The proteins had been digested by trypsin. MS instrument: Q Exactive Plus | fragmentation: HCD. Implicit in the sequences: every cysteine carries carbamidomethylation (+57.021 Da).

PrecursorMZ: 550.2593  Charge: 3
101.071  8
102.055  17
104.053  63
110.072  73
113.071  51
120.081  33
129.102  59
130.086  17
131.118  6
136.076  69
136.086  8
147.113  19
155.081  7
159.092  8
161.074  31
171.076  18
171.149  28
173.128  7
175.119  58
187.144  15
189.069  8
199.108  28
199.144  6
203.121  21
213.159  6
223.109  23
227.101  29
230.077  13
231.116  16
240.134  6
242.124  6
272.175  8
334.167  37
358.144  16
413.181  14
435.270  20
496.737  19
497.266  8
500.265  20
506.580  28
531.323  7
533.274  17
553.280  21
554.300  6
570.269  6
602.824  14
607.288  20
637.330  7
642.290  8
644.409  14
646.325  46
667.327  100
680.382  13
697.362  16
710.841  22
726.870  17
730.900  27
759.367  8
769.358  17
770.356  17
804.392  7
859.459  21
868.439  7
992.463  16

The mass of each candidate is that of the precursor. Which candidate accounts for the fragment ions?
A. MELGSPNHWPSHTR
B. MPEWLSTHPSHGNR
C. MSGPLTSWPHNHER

The answer is MPEWLSTHPSHGNR, option B. Matched fragment ions of the b and y series: 3 for A, 13 for B and 2 for C.

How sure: almost certain
Assigned peaks: 175.119 y1+ +R, 242.124 y4++ +HGN, 570.269 y5+ +S, 667.327 y6+ +P, 334.167 y6++, 804.392 y7+ +H, 992.463 y9+ +ST, 496.737 y9++, 553.280 y10++ +L, 646.325 y11++ +W, 710.841 y12++ +E, 759.367 y13++ +P, 506.580 y13+++, 358.144 b3+ +MPE, 413.181 int PEW, 102.055 imm. E, 104.053 imm. M, 110.072 imm. H, 159.092 imm. W